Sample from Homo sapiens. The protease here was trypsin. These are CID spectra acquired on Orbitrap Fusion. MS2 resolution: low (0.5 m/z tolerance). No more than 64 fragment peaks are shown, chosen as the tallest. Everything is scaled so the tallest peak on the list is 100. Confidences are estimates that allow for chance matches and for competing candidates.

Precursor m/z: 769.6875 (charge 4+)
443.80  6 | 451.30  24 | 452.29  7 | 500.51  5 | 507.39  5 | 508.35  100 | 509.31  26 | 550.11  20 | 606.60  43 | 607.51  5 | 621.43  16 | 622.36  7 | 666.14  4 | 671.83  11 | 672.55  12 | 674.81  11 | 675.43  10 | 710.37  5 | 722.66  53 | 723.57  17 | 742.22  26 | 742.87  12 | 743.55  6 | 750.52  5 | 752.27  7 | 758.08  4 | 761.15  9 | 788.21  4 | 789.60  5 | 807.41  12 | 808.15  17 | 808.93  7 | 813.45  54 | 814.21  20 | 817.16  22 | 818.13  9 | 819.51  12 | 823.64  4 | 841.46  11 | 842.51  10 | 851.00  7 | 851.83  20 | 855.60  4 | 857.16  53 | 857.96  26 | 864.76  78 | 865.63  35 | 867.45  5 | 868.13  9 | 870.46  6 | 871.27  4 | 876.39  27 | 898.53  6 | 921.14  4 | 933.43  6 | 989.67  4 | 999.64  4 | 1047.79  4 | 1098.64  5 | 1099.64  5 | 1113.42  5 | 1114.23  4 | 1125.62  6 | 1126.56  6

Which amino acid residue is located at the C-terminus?
K, lysine.

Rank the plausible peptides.
(+304.21)-QLQDPLVIMTGNIPTWLTELGK(+304.21) - 99%

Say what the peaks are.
{"451.30": "y(1)", "452.29": "y(1) M+1", "508.35": "y(2)", "509.31": "y(2) M+1", "606.60": "b(8)^2", "621.43": "y(3)", "622.36": "y(3) M+1", "722.66": "b(10)^2", "742.22": "b(11)-H2O^2", "750.52": "y(4)", "789.60": "b(4)", "808.15": "b(12)^2 or y(12)-H2O^2", "817.16": "y(12)^2", "864.76": "b(13)^2", "867.45": "y(13)^2", "989.67": "y(15)^2", "999.64": "b(6)", "1098.64": "b(7)"}

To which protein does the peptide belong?
E3 ubiquitin-protein ligase TRIP12 (TRIP12, Q14669), residues 1515 to 1536.

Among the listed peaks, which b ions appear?
b4, b6, b7, b8, b10 and b13.

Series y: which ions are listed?
y1, y2, y3, y4, y12, y13 and y15.